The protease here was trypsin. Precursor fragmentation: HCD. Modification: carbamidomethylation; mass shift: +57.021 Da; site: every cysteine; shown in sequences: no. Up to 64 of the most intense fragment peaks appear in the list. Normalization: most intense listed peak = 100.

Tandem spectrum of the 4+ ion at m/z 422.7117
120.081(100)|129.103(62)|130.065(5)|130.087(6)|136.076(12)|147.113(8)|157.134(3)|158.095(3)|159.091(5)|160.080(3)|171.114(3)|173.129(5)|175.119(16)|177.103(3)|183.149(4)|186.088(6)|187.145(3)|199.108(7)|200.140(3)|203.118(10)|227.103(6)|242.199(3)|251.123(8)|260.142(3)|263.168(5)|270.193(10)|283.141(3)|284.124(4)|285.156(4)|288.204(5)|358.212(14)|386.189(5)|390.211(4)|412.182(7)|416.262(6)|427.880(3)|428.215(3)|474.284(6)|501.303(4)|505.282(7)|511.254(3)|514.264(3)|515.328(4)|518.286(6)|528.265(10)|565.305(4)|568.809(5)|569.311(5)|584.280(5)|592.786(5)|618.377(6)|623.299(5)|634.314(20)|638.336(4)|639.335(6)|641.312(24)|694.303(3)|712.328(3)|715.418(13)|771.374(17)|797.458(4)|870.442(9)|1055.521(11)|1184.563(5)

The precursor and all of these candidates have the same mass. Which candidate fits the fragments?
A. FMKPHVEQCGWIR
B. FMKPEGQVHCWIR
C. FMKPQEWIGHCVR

B, i.e. FMKPEGQVHCWIR. For the b and y ions, the match counts are 8 for A, 13 for B and 6 for C.

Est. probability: 99%
Identified fragments:
y1+	175.119
y2+	288.204
y3+	474.284
y4+	634.314
y5+	771.374
y5++	386.189
y6+	870.442
y8+	1055.521
y8++	528.265
y9+	1184.563
y9++	592.786
y10++	641.312
y10+++	427.880
y1-NH3+	158.095
y2-H2O+	270.193
a2+	251.123
internal-GQ	186.088
internal-PE-CO	199.108
internal-PE	227.103
internal-MK	260.142
internal-PEG	284.124
internal-GQV	285.156
internal-PEGQ	412.182
internal-PEGQV	511.254
immonium F	120.081
immonium W	159.091
y10+++ M+1	428.215